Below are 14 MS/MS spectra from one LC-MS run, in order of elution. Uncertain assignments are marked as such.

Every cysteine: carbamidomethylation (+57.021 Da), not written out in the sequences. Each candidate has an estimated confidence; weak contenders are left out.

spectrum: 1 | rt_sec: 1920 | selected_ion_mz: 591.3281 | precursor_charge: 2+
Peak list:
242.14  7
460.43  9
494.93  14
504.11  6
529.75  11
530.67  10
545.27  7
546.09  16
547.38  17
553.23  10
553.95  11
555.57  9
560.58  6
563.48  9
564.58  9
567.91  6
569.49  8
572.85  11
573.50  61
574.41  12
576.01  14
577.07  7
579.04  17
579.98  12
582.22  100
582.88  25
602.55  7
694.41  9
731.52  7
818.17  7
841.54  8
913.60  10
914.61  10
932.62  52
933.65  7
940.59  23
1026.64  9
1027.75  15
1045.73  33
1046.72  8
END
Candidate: K[+8.0142]LSNENFVSK[+8.0142]
Probability: 99%
Other contenders: nothing close
What each peak is:
ion	m/z
y(2)	242.14
y(5)	602.55
y(6)	731.52
y(8)	932.62
y(9)	1045.73
b(6)	694.41
b(7)	841.54
b(8)	940.59
b(9)	1027.75
b(5)-NH3	563.48
p-H2O^2	582.22
y(8) 13C	933.65
y(9) 13C	1046.72

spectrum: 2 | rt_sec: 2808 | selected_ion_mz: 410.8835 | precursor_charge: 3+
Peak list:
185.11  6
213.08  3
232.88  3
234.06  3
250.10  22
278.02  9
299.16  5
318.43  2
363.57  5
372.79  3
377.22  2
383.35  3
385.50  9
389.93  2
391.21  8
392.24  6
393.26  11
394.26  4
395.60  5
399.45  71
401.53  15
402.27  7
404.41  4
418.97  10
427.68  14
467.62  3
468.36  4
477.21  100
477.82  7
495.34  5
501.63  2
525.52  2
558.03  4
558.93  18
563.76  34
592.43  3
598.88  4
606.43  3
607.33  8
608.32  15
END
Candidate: NYVQSHSFIK[+8.0142]
Probability: 98%
Other contenders: nothing close
What each peak is:
ion	m/z
y(7)^2	427.68
y(8)^2	477.21
y(9)^2	558.93
b(2)	278.02
b(3)	377.22
y(7)-H2O^2	418.97
a(2) or y(2)-H2O	250.10

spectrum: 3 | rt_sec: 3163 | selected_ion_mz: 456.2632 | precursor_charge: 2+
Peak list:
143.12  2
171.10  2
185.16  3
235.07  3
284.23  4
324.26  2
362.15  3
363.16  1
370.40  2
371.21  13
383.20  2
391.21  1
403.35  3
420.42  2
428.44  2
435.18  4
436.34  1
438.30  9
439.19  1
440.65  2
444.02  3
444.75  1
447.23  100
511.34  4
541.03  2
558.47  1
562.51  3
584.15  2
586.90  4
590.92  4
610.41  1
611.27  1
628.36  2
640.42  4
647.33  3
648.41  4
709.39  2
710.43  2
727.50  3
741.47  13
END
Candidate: GLTENIVR[+10.0083]
Probability: 99%
Other contenders: nothing close
What each peak is:
ion	m/z
y(1)	185.16
y(2)	284.23
y(4)	511.34
y(5)	640.42
y(6)	741.47
y(6)^2	371.21
b(6)	628.36
b(7)	727.50
b(7)-H2O	709.39
p-H2O^2	447.23

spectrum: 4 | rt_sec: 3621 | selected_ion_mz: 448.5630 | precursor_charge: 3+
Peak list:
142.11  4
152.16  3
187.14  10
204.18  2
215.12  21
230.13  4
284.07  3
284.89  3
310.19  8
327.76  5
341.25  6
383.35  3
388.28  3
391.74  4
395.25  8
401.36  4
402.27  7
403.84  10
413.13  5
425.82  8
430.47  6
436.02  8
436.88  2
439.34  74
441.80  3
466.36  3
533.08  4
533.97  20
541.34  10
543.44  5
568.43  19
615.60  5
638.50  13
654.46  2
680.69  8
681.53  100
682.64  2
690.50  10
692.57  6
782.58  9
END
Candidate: R[+10.0083]GVGYFLQQHE
Probability: 70%
Other contenders: another sequence or form (confidence 30%)
What each peak is:
ion	m/z
y(3)	413.13
y(4)	541.34
y(5)	654.46
y(5)^2	327.76
y(6)^2	401.36
b(5)	543.44
b(6)	690.50
b(7)^2	402.27
b(8)^2	466.36
y(3)-H2O	395.25

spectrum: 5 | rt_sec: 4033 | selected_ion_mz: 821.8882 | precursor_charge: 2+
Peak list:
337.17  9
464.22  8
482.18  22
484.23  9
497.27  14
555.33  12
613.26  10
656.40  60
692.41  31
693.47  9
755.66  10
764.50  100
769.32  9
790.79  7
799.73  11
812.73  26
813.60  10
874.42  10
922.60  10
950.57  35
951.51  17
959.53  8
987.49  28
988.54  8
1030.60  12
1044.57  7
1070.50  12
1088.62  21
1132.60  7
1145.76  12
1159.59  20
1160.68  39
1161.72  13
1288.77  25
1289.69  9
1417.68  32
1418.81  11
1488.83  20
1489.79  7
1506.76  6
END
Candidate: DTDR[+10.0083]DNFLTAEEAK[+8.0142]
Probability: 99%
Other contenders: nothing close
What each peak is:
ion	m/z
y(4)	484.23
y(5)	555.33
y(6)	656.40
y(9)	1030.60
y(10)	1145.76
y(13)^2	764.50
b(5)	613.26
b(7)	874.42
b(8)	987.49
b(9)	1088.62
b(10)	1159.59
b(11)	1288.77
b(12)	1417.68
b(13)	1488.83
y(3)-H2O	337.17
y(13)-H2O^2	755.66
b(9)-H2O	1070.50
a(8)	959.53
p-H2O^2	812.73
b(8) 13C	988.54
b(11) 13C	1289.69
b(12) 13C	1418.81
b(13) 13C	1489.79

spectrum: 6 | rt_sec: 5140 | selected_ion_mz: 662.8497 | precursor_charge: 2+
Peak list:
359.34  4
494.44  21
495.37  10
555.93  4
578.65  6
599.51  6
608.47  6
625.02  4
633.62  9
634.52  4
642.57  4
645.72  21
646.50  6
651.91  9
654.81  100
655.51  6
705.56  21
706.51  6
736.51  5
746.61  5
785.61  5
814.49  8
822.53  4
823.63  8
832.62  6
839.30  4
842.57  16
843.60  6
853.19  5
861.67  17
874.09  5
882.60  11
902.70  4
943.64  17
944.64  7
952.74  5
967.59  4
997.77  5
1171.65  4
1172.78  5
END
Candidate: EMIESQLPEIK[+8.0142]
Probability: 30%
Other contenders: another sequence or form (confidence 70%)
What each peak is:
ion	m/z
y(4)	494.44
y(7)	822.53
b(7)-NH3	814.49
p-NH3^2	654.81

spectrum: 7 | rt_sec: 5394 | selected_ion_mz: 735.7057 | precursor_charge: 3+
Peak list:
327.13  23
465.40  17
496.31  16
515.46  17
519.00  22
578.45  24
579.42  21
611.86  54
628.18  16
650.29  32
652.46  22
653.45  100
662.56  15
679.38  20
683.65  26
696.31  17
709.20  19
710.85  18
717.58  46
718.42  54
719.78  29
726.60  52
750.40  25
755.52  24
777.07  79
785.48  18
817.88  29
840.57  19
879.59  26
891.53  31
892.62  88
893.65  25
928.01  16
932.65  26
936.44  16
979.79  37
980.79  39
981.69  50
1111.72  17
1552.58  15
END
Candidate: TAGPSTPVEITGINDVPQAGDR[+10.0083]
Probability: 85%
Other contenders: another sequence or form (confidence 15%)
What each peak is:
ion	m/z
y(6)	653.45
y(9)	981.69
y(13)^2	683.65
b(4)	327.13
b(6)	515.46
b(9)	840.57
b(12)	1111.72
b(16)	1552.58
b(16)^2	777.07
b(11)-H2O^2	519.00
b(15)-H2O^2	718.42

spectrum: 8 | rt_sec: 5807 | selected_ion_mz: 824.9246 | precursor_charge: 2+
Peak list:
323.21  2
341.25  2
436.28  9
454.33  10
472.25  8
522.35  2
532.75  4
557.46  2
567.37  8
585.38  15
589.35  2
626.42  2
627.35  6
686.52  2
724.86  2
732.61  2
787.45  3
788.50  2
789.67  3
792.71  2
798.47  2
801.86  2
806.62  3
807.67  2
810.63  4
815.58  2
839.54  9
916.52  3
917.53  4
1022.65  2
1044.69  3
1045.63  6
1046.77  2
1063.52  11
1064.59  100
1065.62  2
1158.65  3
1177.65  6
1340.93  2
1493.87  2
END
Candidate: SLLSAIPQPDPESER[+10.0083]
Probability: 90%
Other contenders: nothing close
What each peak is:
ion	m/z
y(5)	627.35
y(7)	839.54
y(9)	1064.59
y(9)^2	532.75
y(10)	1177.65
y(10)^2	589.35
b(5)	472.25
b(6)	585.38
b(8)	810.63
b(10)	1022.65
b(5)-H2O	454.33
b(6)-H2O	567.37
a(6)	557.46
y(9) 13C	1065.62

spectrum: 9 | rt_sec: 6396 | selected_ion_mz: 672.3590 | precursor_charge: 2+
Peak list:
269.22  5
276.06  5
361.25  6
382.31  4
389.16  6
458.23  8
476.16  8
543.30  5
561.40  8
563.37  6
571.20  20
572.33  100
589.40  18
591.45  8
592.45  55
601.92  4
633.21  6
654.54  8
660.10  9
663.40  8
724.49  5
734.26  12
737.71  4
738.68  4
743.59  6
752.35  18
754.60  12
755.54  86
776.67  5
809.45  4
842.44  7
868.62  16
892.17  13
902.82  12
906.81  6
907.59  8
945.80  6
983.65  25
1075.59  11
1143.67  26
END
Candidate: SICDIYPLLNK[+8.0142]
Probability: 99%
Other contenders: nothing close
What each peak is:
ion	m/z
y(2)	269.22
y(3)	382.31
y(5)	592.45
y(6)	755.54
y(7)	868.62
y(8)	983.65
y(9)	1143.67
y(9)^2	572.33
b(3)	361.25
b(4)	476.16
b(5)	589.40
b(6)	752.35
b(9)	1075.59
y(9)-H2O^2	563.37
b(4)-H2O	458.23
b(5)-H2O	571.20
b(6)-H2O	734.26
a(5)	561.40
a(6)	724.49
p-H2O^2	663.40

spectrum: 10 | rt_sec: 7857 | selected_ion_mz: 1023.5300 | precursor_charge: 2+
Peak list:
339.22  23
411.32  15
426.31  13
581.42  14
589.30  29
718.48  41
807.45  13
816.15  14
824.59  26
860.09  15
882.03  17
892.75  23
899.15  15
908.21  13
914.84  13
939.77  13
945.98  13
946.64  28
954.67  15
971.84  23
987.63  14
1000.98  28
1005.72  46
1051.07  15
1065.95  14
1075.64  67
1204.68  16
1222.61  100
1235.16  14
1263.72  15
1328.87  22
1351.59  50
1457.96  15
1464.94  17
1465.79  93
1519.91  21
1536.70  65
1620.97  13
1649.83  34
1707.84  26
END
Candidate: VAIILANEFEDIEYSSPK[+8.0142]
Probability: 99%
Other contenders: nothing close
What each peak is:
ion	m/z
y(3)	339.22
y(4)	426.31
y(5)	589.30
y(6)	718.48
y(8)	946.64
y(9)	1075.64
y(10)	1222.61
y(11)	1351.59
y(12)	1465.79
y(13)	1536.70
y(14)	1649.83
y(15)^2	882.03
b(6)	581.42
b(8)	824.59
b(9)	971.84
b(12)	1328.87
b(13)	1457.96
b(14)	1620.97
b(15)	1707.84
y(10)-H2O	1204.68
y(13)-NH3	1519.91
b(8)-NH3	807.45
b(9)-NH3	954.67

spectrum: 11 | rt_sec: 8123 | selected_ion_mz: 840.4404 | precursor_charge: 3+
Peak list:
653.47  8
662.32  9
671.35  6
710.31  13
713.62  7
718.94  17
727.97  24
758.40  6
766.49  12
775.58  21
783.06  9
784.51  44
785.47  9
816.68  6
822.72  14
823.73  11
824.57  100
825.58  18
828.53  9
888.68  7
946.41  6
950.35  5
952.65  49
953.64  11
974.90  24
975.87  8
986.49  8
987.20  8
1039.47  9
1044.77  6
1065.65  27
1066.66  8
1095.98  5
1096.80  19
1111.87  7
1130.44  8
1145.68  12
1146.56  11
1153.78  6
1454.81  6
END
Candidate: DIHESICQSTLGLLQPQMGLLR[+10.0083]
Probability: 90%
Other contenders: nothing close
What each peak is:
ion	m/z
y(7)	824.57
y(8)	952.65
y(9)	1065.65
b(12)^2	671.35
b(13)	1454.81
b(13)^2	727.97
b(14)^2	784.51
b(20)^2	1111.87
b(12)-H2O^2	662.32
b(13)-H2O^2	718.94
b(14)-H2O^2	775.58
y(7) 13C	825.58
y(8) 13C	953.64
y(9) 13C	1066.66

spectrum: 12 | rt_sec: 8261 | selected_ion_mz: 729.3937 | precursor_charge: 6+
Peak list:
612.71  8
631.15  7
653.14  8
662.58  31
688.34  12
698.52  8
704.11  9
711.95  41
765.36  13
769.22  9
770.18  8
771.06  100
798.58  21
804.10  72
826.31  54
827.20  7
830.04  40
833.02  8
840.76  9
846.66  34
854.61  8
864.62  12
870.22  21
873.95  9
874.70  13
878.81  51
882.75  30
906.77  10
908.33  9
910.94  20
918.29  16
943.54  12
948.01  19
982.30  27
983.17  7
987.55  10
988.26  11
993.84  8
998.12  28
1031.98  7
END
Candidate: NIGVSNFEPEHLEALLAQVSIK[+8.0142]PVINQVEYHPYLTQHK[+8.0142]
Probability: 80%
Other contenders: another sequence or form (confidence 20%)
What each peak is:
ion	m/z
y(10)^2	662.58
y(11)^2	711.95
y(16)^2	987.55
y(19)^3	771.06
y(20)^3	804.10
y(21)^3	846.66
b(15)^2	826.31
b(16)^2	882.75
b(17)^2	918.29
b(18)^2	982.30

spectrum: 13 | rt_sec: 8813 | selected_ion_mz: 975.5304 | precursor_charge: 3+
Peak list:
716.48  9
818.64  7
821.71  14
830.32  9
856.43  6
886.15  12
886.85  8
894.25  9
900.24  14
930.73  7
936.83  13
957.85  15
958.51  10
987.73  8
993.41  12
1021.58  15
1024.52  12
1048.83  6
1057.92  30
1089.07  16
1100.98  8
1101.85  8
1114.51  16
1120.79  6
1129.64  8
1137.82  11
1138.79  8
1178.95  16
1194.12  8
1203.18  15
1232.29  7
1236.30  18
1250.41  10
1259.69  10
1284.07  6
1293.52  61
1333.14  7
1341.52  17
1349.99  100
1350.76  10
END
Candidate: no confident match

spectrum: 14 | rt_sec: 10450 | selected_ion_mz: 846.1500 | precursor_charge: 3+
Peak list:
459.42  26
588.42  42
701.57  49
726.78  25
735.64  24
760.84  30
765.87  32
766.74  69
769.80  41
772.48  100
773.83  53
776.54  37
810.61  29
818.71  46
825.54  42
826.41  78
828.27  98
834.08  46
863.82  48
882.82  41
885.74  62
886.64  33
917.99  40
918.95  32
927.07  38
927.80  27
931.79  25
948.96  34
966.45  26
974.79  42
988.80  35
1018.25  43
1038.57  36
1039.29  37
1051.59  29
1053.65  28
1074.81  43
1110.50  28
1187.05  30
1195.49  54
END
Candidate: KVVQDQIALAINEEVLALEAAGIK selected as M+1
Probability: 60%
Other contenders: KVVQDQIALAIN[+0.9840]EEVLALEAAGIK (confidence 20%); another sequence or form (confidence 20%)
The 1 Da shift has two readings: isotope or deamidation.
What each peak is (top candidate):
ion	m/z
y(5)	459.42
y(6)	588.42
y(7)	701.57
y(8)	772.48
y(9)	885.74
y(14)^2	735.64
b(14)^2	776.54
b(15)^2	826.41
b(17)^2	917.99
b(18)^2	974.79
b(19)^2	1039.29
b(20)^2	1074.81
b(21)^2	1110.50
b(23)^2	1195.49
y(14)-H2O^2	726.78
b(16)^2 or b(8)	882.82
y(9) 13C	886.64

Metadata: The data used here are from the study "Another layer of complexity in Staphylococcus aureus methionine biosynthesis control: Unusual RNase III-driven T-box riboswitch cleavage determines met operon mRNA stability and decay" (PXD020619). Taxon: Staphylococcus aureus subsp. aureus str. Newman. The study examines how a T-box riboswitch and RNase III/RNase J-mediated RNA decay control the methionine biosynthesis operon metICFE-mdh in Staphylococcus aureus. For proteomics, bacteria grown in chemically defined medium without methionine were given methionine and sampled over time, both for label-free protein quantification and for protein half-life determination by a SILAC-style heavy/light arginine and lysine medium switch. The protein sample was treated with trypsin for digestion. The method of fragmentation was CID. Low-resolution MS/MS; allow 0.5 m/z on fragment masses.